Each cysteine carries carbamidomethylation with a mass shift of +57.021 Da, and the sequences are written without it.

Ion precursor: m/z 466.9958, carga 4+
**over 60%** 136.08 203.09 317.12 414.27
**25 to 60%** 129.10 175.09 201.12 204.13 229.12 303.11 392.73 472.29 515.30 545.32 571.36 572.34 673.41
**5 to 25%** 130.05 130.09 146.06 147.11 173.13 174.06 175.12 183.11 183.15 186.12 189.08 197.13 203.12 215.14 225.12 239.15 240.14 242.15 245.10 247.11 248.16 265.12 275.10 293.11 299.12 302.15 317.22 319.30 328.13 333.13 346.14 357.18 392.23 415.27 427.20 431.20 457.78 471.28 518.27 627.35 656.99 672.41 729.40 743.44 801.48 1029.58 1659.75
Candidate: AMVEYEIDLQKMPLGK
Conf.: 0.99
Could also be: none found
Modifications: none; Theoretical neutral mass: 1863.9474 Da; Error: +3.6 ppm; Intensity explained: 61%; Neutral mass: 1863.954 Da
Ions assigned:
* 129.10 = y1-H2O
* 130.09 = y1-NH3
* 136.08 = Imm-Y
* 147.11 = y1
* 175.09 = a2
* 186.12 = y2-H2O
* 201.12 = internal VE-CO
* 203.09 = b2
* 204.13 = y2
* 229.12 = internal VE
* 242.15 = internal LQ
* 265.12 = internal EY-CO
* 275.10 = internal EY-H2O
* 293.11 = internal EY
* 302.15 = b3
* 317.22 = y3
* 357.18 = internal DLQ
* 392.73 = y7-NH3 2+
* 414.27 = y4
* 431.20 = b4
* 457.78 = y8 2+
* 515.30 = y9 2+
* 545.32 = y5
* 627.35 = y11-H2O 2+
* 673.41 = y6
* 801.48 = y7
* 1029.58 = y9

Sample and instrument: Sample origin: Homo sapiens. The sample: treatment: SP1 motif DNA; method: label-free; reduction/alkylation: TCEP and MMTS. Proteins were cut into peptides with trypsin. The spectra were recorded with HCD fragmentation.